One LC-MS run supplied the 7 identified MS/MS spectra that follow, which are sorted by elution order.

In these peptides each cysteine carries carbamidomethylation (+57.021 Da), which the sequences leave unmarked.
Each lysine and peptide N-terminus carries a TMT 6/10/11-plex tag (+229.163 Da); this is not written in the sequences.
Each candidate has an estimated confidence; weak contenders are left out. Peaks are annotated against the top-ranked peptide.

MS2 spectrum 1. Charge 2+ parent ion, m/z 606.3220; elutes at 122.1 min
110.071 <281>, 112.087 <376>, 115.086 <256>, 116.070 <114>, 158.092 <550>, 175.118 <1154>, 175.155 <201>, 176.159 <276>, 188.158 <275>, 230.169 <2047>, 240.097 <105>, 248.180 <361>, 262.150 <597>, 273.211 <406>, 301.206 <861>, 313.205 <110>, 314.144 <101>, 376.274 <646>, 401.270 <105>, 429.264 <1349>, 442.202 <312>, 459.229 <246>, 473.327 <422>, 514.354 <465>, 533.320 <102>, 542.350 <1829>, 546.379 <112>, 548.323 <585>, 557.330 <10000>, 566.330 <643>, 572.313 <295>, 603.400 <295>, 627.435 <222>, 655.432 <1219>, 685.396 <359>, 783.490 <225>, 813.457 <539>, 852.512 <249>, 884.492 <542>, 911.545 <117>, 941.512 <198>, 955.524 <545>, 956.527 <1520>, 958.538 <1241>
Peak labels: {"175.12": "y1", "262.15": "y2", "301.21": "b1", "429.26": "b2", "542.35": "b3", "655.43": "b4", "783.49": "b5", "158.09": "y1-17", "459.23": "y4-98", "572.31": "y5-98", "685.40": "y6-98", "813.46": "y7-98", "852.51": "b6-98", "273.21": "a1", "401.27": "a2", "514.35": "a3", "627.44": "a4", "557.33": "precursor-98(2+)", "112.09": "imm. R-17", "230.17": "whole tag"}
Likeliest peptide: AQLLQS(ph)SR (confidence 0.95)
Theoretical neutral mass: 1210.6274 Da
Precursor error: +1.7 ppm
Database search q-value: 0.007
Protein: Deleted in lung and esophageal cancer protein 1 Ig-like domain-containing protein (CHLRE_06g296850v5, A0A2K3DQM4)
Residues the ladder does not order: none

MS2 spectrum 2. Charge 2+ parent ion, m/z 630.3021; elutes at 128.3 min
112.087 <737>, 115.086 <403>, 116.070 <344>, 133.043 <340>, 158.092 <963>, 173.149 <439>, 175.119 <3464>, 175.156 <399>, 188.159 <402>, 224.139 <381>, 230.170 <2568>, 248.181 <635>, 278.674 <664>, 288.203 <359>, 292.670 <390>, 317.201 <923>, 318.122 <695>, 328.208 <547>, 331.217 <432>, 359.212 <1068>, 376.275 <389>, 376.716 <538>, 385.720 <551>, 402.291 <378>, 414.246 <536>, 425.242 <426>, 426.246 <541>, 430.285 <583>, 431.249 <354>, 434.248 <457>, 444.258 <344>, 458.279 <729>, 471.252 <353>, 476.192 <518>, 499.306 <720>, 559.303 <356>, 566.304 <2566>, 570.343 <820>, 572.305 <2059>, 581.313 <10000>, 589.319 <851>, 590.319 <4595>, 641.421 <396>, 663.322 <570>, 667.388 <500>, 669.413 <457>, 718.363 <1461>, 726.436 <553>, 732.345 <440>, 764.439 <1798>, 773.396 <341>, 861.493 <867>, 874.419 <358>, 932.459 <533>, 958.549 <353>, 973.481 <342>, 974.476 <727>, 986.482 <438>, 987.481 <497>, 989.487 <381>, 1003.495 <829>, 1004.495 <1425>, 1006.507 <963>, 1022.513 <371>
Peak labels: {"175.12": "y1", "663.32": "y6", "317.20": "b1", "430.29": "b2", "158.09": "y1-17", "318.12": "y2-17", "476.19": "y4-17", "732.35": "y7-98", "499.31": "b3-98", "570.34": "b4-98", "669.41": "b5-98", "726.44": "b6-98", "402.29": "a2", "581.31": "precursor-98(2+)", "112.09": "imm. R-17", "133.04": "imm. C(cam)", "230.17": "whole tag"}
Likeliest peptide: SLS(ph)AVGTCR (confidence 0.90)
Theoretical neutral mass: 1258.5944 Da
Precursor error: -3.8 ppm
Protein: EF-hand domain-containing protein (CHLRE_01g051050v5, A8HNF2)
Residues the ladder does not order: A4-C8

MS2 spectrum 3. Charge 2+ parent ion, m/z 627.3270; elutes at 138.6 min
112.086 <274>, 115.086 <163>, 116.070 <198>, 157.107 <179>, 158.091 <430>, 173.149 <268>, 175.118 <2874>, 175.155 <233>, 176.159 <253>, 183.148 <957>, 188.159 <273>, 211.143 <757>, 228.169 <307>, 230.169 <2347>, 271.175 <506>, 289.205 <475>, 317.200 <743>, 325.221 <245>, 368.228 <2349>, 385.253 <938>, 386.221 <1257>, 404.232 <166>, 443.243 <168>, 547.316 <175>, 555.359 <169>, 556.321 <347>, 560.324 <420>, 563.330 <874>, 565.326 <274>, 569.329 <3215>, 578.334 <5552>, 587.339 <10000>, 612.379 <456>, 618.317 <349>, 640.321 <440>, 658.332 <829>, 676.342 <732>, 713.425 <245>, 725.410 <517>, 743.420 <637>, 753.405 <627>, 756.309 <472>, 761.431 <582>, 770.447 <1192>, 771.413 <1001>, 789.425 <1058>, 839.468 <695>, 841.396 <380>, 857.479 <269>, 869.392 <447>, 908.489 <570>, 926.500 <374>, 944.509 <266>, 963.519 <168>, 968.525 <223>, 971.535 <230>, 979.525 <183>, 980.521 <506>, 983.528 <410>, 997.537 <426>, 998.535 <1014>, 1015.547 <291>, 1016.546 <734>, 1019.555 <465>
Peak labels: {"175.12": "y1", "385.25": "y3", "555.36": "y5", "612.38": "y6", "713.43": "y7", "770.45": "y8", "317.20": "b1", "756.31": "b6", "869.39": "b7", "157.11": "y1-18", "158.09": "y1-17", "271.18": "y2-17", "368.23": "y3-17", "839.47": "y9-98", "386.22": "b2-98", "443.24": "b3-98", "658.33": "b6-98", "771.41": "b7-98", "289.21": "a1", "841.40": "a7", "578.33": "precursor-98(2+)", "618.32": "precursor-18(2+)", "112.09": "imm. R-17", "230.17": "whole tag"}
Likeliest peptide: SS(ph)GTGGLPLR (confidence 0.90); alternatively S(ph)SGTGGLPLR (confidence 0.05)
The doubt is over which residue is modified.
Theoretical neutral mass: 1252.6380 Da
Precursor error: +1.2 ppm
Protein: Uncharacterized protein (CHLRE_06g289600v5, A0A2K3DQB5)
Residues the ladder does not order: P8-L9

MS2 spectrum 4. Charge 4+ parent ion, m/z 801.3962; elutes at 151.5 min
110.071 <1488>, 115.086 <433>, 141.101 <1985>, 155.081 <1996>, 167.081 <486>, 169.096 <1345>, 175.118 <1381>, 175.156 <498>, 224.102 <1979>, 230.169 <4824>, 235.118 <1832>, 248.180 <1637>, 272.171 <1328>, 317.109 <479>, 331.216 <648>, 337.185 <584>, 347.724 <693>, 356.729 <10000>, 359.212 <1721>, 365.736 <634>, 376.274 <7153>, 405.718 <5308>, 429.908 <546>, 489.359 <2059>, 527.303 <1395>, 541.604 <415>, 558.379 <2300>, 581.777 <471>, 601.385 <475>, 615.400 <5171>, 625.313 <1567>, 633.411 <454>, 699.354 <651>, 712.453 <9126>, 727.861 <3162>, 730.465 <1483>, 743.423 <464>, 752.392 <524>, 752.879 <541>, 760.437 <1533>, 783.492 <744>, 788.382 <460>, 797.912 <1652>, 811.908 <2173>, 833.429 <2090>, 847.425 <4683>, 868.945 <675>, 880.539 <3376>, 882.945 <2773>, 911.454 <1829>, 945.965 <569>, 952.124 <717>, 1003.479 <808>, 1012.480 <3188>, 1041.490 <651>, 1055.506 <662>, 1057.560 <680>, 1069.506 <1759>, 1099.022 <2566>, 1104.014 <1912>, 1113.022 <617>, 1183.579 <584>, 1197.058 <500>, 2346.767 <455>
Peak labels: {"376.27": "y1", "489.36": "y2", "405.72": "y5(2+)", "359.21": "b1", "625.31": "b3", "788.38": "b4", "1057.56": "b6", "699.35": "b10(2+)", "727.86": "b11(2+)", "811.91": "b13(2+)", "541.60": "b13(3+)", "847.43": "b14(2+)", "882.95": "b15(2+)", "911.45": "b16(2+)", "1012.48": "b18(2+)", "1069.51": "b20(2+)", "1113.02": "b21(2+)", "1197.06": "b23(2+)", "558.38": "y3-98", "615.40": "y4-98", "712.45": "y5-98", "356.73": "y5-98(2+)", "783.49": "y6-98", "880.54": "y7-98", "945.97": "b17-18(2+)", "1003.48": "b18-18(2+)", "1104.01": "b21-18(2+)", "331.22": "a1", "141.10": "int PA-28", "155.08": "int PG", "169.10": "int PA", "317.11": "int GSDG", "110.07": "imm. H", "230.17": "whole tag"}
Likeliest peptide: EHEYLRPGGEGPAAAGSDGGSPAPGS(ph)LK (confidence 0.99)
Theoretical neutral mass: 3201.5498 Da
Precursor error: +1.8 ppm
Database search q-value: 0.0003
Protein: Cilia-and flagella-associated protein 96 (CHLRE_03g146127v5, A8J2Y0)
Residues the ladder does not order: H2-E3, L5-R6, P7-E10, P12-A13, S17-D18, P22-A23, P24-S26

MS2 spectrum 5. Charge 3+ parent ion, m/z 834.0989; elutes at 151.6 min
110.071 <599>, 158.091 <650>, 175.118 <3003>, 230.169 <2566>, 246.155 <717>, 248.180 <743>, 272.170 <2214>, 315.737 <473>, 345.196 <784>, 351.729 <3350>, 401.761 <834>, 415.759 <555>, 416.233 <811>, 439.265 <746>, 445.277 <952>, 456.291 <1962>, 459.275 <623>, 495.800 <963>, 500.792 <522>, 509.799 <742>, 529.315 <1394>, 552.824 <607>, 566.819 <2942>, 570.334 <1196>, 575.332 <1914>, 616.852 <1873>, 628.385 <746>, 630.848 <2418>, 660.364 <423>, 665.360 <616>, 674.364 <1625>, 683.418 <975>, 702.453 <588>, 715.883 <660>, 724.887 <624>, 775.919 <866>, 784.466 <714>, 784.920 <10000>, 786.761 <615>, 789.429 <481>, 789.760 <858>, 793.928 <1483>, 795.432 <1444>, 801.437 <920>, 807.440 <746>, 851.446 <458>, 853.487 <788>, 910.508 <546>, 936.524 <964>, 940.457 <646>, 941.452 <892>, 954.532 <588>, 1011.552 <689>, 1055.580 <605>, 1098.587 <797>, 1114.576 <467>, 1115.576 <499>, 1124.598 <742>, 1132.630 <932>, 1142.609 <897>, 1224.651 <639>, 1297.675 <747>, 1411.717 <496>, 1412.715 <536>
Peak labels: {"175.12": "y1", "246.16": "y2", "456.29": "y4", "570.33": "y5", "683.42": "y6", "784.47": "y7", "702.45": "b2", "351.73": "b2(2+)", "415.76": "b4(2+)", "459.28": "b5(2+)", "509.80": "b6(2+)", "1132.63": "b7", "566.82": "b7(2+)", "630.85": "b8(2+)", "674.36": "b9(2+)", "724.89": "b10(2+)", "158.09": "y1-17", "439.27": "y4-17", "853.49": "y8-98", "954.53": "y9-98", "1055.58": "y10-98", "1142.61": "y11-98", "500.79": "b6-18(2+)", "665.36": "b9-18(2+)", "715.88": "b10-18(2+)", "801.44": "precursor-98(3+)", "230.17": "whole tag"}
Likeliest peptide: KDGASTNQSTTS(ph)TLNPLAR (confidence 0.85); alternatively KDGASTNQSTT(ph)STLNPLAR (confidence 0.05)
The doubt is over which residue is modified.
Theoretical neutral mass: 2499.2736 Da
Precursor error: +0.5 ppm
Protein: Ion transport domain-containing protein (CHLRE_09g390578v5, A0A2K3DE40)
Residues the ladder does not order: K1-D2, G3-A4, T11-S12, P16-L17

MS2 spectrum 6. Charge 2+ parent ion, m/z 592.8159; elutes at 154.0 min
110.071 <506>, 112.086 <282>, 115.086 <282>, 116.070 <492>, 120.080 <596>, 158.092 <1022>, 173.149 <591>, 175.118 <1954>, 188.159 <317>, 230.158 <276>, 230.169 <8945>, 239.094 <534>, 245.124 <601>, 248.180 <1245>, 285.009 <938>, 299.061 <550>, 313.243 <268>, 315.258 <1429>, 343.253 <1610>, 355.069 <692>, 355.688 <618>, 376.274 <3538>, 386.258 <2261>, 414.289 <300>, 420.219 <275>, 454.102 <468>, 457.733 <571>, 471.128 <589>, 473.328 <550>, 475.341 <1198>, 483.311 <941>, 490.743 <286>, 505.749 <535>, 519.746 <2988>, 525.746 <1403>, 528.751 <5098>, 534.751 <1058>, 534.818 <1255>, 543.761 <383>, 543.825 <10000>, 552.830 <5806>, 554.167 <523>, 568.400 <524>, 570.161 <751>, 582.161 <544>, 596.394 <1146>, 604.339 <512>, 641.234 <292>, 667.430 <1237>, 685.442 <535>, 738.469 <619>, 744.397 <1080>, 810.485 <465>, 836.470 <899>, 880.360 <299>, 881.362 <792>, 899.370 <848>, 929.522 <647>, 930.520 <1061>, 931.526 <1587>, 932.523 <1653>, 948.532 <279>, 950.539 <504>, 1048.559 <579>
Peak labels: {"175.12": "y1", "420.22": "y4", "604.34": "y6", "343.25": "b1", "414.29": "b2", "158.09": "y1-17", "245.12": "y2-17", "744.40": "y8-98", "483.31": "b3-98", "596.39": "b4-98", "667.43": "b5-98", "738.47": "b6-98", "315.26": "a1", "543.83": "precursor-98(2+)", "112.09": "imm. R-17", "230.17": "whole tag"}
Likeliest peptide: LAS(ph)LAASSR (confidence 0.98)
Theoretical neutral mass: 1183.6165 Da
Precursor error: +0.6 ppm
Protein: EF-hand domain-containing protein (CHLRE_16g680500v5, A0A2K3CV39)
Residues the ladder does not order: L4-A5, A6-S8

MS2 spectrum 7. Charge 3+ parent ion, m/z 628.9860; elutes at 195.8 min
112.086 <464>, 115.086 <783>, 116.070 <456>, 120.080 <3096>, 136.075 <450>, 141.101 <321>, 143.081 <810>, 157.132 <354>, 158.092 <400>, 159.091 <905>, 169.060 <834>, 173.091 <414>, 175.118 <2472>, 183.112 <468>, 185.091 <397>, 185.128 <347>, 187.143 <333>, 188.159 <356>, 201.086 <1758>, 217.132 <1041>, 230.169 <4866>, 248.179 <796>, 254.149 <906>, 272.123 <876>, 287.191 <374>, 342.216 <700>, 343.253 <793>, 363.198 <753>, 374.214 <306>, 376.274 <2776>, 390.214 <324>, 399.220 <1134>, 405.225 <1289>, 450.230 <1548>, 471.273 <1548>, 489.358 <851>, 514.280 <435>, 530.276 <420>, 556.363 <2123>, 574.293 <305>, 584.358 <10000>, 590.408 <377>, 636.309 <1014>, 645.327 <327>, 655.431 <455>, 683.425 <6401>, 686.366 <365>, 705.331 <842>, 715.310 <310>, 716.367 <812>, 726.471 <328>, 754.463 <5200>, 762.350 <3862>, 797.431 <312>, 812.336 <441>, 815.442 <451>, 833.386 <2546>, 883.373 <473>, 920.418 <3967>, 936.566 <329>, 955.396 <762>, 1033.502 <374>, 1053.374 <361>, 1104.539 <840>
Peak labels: {"175.12": "y1", "363.20": "y3", "450.23": "y4", "636.31": "y5", "287.19": "b1", "471.27": "b3", "584.36": "b4", "683.43": "b5", "754.46": "b6", "158.09": "y1-17", "705.33": "y6-98", "762.35": "y7-98", "833.39": "y8-98", "920.42": "y9-98", "1033.50": "y10-98", "1104.54": "y11-98", "936.57": "b8-18", "556.36": "a4", "655.43": "a5", "726.47": "a6", "157.13": "int AL-28", "185.09": "int PS", "185.13": "int AL", "112.09": "imm. R-17", "159.09": "imm. W", "230.17": "whole tag"}
Likeliest peptide: GPSLVALSAGS(ph)WSSTR (confidence 0.99)
Theoretical neutral mass: 1883.9345 Da
Precursor error: +0.9 ppm
Protein: Uncharacterized protein (CHLRE_06g278253v5, A0A2K3DPA1)
Residues the ladder does not order: P2-S3, L7-S11, S14-T15

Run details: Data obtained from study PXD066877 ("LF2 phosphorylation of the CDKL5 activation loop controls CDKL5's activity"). This sample is of Chlamydomonas reinhardtii origin. Flagella proteins separated by SDS-PAGE, in-gel trypsin digestion, TMT 6-plex labelling, high-pH reversed-phase fractionation (8 fractions) or Fe-NTA phosphopeptide enrichment; nanoLC C18 on Q Exactive Plus or Orbitrap Fusion. Conditions of this sample: method: TMT 6-plex, Q Exactive Plus. Cleaved with trypsin. Fragmentation mode: HCD.